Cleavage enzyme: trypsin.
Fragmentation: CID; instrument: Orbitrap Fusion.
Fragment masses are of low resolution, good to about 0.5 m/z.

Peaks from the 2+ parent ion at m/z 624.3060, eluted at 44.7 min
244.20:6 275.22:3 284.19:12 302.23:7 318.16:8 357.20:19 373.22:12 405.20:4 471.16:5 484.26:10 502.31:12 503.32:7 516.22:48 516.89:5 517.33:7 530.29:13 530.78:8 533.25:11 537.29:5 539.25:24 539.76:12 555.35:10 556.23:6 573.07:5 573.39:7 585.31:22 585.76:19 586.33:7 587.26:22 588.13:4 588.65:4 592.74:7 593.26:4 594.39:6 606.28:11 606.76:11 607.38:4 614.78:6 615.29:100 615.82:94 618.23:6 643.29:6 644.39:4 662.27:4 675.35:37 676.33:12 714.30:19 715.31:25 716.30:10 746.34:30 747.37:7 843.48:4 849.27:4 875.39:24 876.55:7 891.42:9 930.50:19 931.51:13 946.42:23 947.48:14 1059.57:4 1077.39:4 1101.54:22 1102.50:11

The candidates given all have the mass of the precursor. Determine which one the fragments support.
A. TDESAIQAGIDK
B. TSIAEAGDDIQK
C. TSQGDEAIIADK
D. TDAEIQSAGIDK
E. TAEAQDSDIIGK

It is B, TSIAEAGDDIQK. b and y ions matched: 4 for A, 14 for B, 6 for C, 5 for D and 9 for E.

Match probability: 99%
Assignments: 275.22 = y2, 284.19 = b3-H2O, 302.23 = b3, 373.22 = b4, 484.26 = b5-H2O, 502.31 = b5, 503.32 = y4, 530.29 = y10 2+, 555.35 = b6-H2O, 573.39 = b6, 615.29 = precursor-H2O 2+, 618.23 = y5, 675.35 = y6, 676.33 = y6 M+1, 746.34 = y7, 747.37 = y7 M+1, 875.39 = y8, 876.55 = y8 M+1, 946.42 = y9, 947.48 = y9 M+1, 1059.57 = y10, 1101.54 = b11, 1102.50 = b11 M+1